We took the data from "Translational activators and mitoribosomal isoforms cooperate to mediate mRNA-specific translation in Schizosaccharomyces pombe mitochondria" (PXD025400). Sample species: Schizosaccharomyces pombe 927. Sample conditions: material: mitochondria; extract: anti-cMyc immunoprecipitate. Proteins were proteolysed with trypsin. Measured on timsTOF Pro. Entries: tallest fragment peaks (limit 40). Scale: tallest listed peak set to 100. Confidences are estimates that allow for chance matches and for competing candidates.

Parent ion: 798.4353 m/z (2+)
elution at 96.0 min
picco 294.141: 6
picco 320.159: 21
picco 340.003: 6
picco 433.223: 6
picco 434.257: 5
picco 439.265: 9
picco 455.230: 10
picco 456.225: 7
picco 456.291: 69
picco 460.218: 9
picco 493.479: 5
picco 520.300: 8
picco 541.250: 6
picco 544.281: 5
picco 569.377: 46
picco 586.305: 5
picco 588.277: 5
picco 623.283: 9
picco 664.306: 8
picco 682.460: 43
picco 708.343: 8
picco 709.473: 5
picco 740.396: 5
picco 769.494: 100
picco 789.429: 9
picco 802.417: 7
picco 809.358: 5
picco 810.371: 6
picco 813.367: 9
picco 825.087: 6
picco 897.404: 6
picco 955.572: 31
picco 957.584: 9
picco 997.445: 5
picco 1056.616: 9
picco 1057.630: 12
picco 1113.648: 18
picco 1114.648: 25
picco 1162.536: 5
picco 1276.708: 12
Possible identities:
- YGVYGTWSIIPALR | near certain, 99%
Elemental formula: C77H114N18O19 | Error: +3.3 ppm | Intensity explained: 71% | Cleavages seen: 8 of 13 | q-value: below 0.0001 | Organism: Schizosaccharomyces pombe | Precursor neutral mass: 1594.856 Da | Order taken from the database: Y1-V3, P11-R14
What each peak is:
769.49 y7
456.29 y4
569.38 y5
682.46 y6
955.57 y8
1114.65 y10 isotope
320.16 b3
1113.65 y10
1276.71 y11
789.43 prec-H2O 2+
623.28 b6-H2O
1056.62 y9
439.27 y4-NH3
520.30 y9-NH3 2+
809.36 b7-H2O